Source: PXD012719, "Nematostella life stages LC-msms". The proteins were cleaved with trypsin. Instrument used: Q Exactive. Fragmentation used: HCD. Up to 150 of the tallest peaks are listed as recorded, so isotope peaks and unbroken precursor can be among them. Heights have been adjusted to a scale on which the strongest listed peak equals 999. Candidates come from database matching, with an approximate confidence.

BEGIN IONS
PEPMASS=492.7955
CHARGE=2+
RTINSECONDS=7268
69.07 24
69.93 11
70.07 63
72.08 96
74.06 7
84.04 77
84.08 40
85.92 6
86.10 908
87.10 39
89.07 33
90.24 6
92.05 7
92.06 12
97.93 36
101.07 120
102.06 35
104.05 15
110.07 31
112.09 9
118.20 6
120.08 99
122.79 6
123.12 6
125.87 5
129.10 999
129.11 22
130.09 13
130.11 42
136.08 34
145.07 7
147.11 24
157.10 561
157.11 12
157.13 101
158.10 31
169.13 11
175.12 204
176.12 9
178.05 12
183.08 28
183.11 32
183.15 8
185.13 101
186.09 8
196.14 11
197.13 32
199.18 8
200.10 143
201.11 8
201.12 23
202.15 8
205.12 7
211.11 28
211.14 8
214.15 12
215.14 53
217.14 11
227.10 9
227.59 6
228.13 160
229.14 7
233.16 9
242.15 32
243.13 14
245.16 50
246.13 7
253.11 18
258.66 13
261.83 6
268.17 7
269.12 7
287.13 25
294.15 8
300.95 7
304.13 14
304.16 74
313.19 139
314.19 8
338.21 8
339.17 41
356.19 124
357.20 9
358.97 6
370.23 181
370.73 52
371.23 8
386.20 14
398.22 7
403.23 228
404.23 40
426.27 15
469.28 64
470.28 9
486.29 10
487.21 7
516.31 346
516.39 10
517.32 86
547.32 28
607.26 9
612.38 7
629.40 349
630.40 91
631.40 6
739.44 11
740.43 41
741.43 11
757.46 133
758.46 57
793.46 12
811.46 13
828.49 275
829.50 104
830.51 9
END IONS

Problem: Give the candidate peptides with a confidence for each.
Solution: [+43.0058]-IAQLIVER
Match confidence: fairly confident

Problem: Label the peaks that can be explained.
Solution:
129.10: a(1)
86.10: imm. L/I
157.10: b(1)
629.40: y(5)
516.31: y(4)
828.49: y(7)
403.23: y(3)
175.12: y(1)
370.23: y(6)-H2O²⁺
228.13: b(2)
200.10: AQ internal
313.19: AQL internal
757.46: y(6)
356.19: b(3)
101.07: imm. Q
829.50: y(7) isotope
72.08: imm. V
630.40: y(5) isotope
517.32: y(4) isotope
84.04: imm. E-H2O
304.16: y(2)
469.28: b(4)
758.46: y(6) isotope
370.73: y(6)-H2O²⁺ isotope
130.11: a(1) isotope
339.17: b(3)-NH3
740.43: y(6)-NH3
404.23: y(3) isotope
87.10: imm. L/I isotope
102.06: imm. E
242.15: QL internal
158.10: b(1) isotope
287.13: y(2)-NH3
426.27: AQLI internal
386.20: y(3)-NH3
811.46: y(7)-NH3
258.66: y(4)²⁺
157.11: y(1)-H2O
214.15: QL-CO internal
741.43: y(6)-NH3 isotope
739.44: y(6)-H2O
176.12: y(1) isotope
830.51: y(7) 2nd isotope
357.20: b(3) isotope
112.09: imm. R-NH3
470.28: b(4) isotope
314.19: AQL internal isotope
201.11: AQ internal isotope
371.23: y(6)-H2O²⁺ 2nd isotope
229.14: b(2) isotope
612.38: y(5)-NH3
631.40: y(5) 2nd isotope

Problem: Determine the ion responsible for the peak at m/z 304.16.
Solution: The peak at m/z 304.16 is y(2): the last 2 residues (ER), charge 1+.

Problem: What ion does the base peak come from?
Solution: That's a(1) at m/z 129.10, in other words the first residue (I), charge 1+, minus CO.